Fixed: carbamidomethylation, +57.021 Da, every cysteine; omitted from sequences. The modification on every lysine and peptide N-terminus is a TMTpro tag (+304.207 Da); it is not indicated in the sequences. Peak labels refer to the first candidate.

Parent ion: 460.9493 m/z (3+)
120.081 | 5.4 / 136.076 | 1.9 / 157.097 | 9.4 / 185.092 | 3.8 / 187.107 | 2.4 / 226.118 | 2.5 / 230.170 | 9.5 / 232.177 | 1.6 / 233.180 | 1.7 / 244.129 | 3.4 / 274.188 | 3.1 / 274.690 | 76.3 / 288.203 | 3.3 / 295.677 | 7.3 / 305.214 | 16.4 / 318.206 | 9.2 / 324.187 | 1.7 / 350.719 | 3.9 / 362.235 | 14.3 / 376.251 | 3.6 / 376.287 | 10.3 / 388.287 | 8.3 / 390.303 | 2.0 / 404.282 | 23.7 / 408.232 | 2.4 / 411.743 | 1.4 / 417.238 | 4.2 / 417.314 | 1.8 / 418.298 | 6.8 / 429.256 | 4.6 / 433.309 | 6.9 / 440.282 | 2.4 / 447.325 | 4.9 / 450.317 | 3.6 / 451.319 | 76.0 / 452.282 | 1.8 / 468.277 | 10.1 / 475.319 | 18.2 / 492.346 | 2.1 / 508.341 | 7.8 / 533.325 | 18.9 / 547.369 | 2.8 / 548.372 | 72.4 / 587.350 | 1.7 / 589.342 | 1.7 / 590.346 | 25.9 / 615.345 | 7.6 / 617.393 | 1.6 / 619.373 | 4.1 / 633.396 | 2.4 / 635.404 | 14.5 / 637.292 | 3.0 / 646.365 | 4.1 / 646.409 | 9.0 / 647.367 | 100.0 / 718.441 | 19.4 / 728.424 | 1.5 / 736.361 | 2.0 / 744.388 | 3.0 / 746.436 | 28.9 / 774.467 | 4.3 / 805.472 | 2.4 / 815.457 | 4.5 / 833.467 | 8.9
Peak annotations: y1 +K = 451.319; y2 +P = 548.372; y2^2 = 274.690; b3 +NSI = 619.373; b4 +V = 718.441; b5 +D = 833.467; y1-H2O = 433.309; b5-H2O = 815.457; a5 = 805.472; cleaved tag = 305.214
Interpretation: NSIVDPK
Match probability: 0.60
Next best: anything else, probability 0.40
Neutral mass: 1379.826 Da

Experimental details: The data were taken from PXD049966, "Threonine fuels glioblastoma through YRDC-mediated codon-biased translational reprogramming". Taxonomy: Homo sapiens. Experimental condition: strain: GSC456; material: glioblastoma stem cells; health: glioblastoma; fraction: 04. Protein digestion was performed with trypsin. Fragmentation: HCD; instrument: Orbitrap Fusion Lumos.